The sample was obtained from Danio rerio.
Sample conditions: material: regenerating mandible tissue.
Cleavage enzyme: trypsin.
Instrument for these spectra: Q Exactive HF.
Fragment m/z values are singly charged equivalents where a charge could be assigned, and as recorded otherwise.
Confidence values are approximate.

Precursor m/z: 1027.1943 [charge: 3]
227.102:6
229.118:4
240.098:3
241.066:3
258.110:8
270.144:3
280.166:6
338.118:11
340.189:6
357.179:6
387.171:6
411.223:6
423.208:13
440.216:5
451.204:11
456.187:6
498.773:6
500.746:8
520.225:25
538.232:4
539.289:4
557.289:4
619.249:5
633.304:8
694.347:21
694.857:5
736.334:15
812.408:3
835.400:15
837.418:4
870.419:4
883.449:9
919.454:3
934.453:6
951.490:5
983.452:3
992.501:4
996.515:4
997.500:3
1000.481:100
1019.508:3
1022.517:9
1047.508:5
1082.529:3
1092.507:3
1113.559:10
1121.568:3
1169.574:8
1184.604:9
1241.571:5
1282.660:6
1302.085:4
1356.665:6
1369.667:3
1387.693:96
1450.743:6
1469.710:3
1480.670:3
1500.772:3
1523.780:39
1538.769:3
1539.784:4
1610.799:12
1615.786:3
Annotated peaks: {"y10": 1000.481, "y10^2": 500.746, "y11": 1113.559, "y11^2": 557.289, "y12": 1184.604, "y15": 1523.780, "y16": 1610.799, "b8": 812.408, "b9": 883.449, "b13": 1356.665, "y10-NH3": 983.452, "b3-H2O": 280.166, "b15-H2O": 1538.769, "b15-NH3": 1539.784, "internal-PTA": 270.144, "internal-DIQ": 357.179, "internal-PELA": 411.223}
Peptide call: VPTASDIQALC[+57.0215]SILSPELALPSGSHASTTR (confidence 0.90)
Mods: carbamidomethylation on C11; Precursor error: -1.5 ppm; Bonds covered: 8 of 29; Protein: E3 ubiquitin-protein ligase MYCBP2 (mycbp2, F1RD40); Species: Danio rerio; Precursor neutral mass: 3078.561 Da; Stretches of unproven order: V1-Q8, L10-I13, P16-L18, P21-R30